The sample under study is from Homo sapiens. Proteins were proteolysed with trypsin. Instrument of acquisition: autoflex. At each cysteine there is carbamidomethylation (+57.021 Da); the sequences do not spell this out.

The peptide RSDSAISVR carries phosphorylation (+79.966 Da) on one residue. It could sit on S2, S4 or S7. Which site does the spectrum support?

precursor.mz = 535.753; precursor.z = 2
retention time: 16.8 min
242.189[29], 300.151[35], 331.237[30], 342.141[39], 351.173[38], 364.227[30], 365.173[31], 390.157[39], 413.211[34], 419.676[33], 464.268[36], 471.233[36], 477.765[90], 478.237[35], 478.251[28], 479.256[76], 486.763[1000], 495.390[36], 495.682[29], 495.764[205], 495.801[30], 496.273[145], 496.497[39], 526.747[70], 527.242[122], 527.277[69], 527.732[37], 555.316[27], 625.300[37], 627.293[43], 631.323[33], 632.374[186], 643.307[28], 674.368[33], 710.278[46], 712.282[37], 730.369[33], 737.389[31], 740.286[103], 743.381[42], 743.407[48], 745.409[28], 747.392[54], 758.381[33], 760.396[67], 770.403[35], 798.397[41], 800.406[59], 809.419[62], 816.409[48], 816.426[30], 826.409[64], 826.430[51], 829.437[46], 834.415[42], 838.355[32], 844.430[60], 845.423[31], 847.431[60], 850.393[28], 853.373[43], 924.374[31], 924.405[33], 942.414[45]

Evidence: y6 at 632.374 and y7 at 747.392. Fits S2. Does not fit S4. The fragment evidence, y6 at 632.374, b6 at 710.278 and y7 at 747.392, agrees with S2 but not with S7. The modification is located at S2, i.e. RS(ph)DSAISVR.

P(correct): 85%
Matched peaks: y6 632.374 | y7 747.392 | b6 710.278 | y7-NH3 730.369 | y8-H3PO4 816.426 | b7-H2O++ 390.157 | b8-H3PO4 798.397 | precursor-H3PO4++ 486.763 | precursor-H2O++ 526.747 | precursor-NH3++ 527.242